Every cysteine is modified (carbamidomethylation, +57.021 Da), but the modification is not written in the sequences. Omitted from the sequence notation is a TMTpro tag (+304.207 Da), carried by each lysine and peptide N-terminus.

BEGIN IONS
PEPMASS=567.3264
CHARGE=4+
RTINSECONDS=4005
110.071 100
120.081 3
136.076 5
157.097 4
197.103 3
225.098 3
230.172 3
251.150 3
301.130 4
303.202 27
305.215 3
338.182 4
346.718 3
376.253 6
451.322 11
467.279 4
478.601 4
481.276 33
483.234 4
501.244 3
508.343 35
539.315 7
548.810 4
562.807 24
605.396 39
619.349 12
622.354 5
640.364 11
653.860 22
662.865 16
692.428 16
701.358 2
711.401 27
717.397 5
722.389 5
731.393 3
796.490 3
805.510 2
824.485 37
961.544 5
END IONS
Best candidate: AYTALHYLSHLSPGK
Probability: 99%
Theoretical neutral mass: 2265.2767 Da
Share of listed intensity explained: 94%
Bond coverage: 14 of 14
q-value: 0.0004
Protein's organism: Homo sapiens
Stretches of unproven order: none
Annotation:
| m/z | ion |
|---|---|
| 451.322 | y(1) |
| 508.343 | y(2) |
| 605.396 | y(3) |
| 303.202 | y(3)^2+ |
| 692.428 | y(4) |
| 346.718 | y(4)^2+ |
| 805.510 | y(5) |
| 376.253 | b(1) |
| 539.315 | b(2) |
| 640.364 | b(3) |
| 711.401 | b(4) |
| 824.485 | b(5) |
| 961.544 | b(6) |
| 481.276 | b(6)^2+ |
| 562.807 | b(7)^2+ |
| 619.349 | b(8)^2+ |
| 662.865 | b(9)^2+ |
| 731.393 | b(10)^2+ |
| 622.354 | b(3)-H2O |
| 653.860 | b(9)-H2O^2+ |
| 722.389 | b(10)-H2O^2+ |
| 796.490 | a(5) |
| 197.103 | int SH-CO |
| 225.098 | int SH |
| 251.150 | int LH |
| 301.130 | int HY |
| 338.182 | int LSH |
| 501.244 | int HYLS |
| 110.071 | immonium H |
| 136.076 | immonium Y |
| 305.215 | intact tag |

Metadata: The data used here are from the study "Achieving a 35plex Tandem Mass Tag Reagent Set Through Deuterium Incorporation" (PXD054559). The sample under study is from Homo sapiens. The sample: material: cells. enzyme=trypsin. Precursors were fragmented using HCD.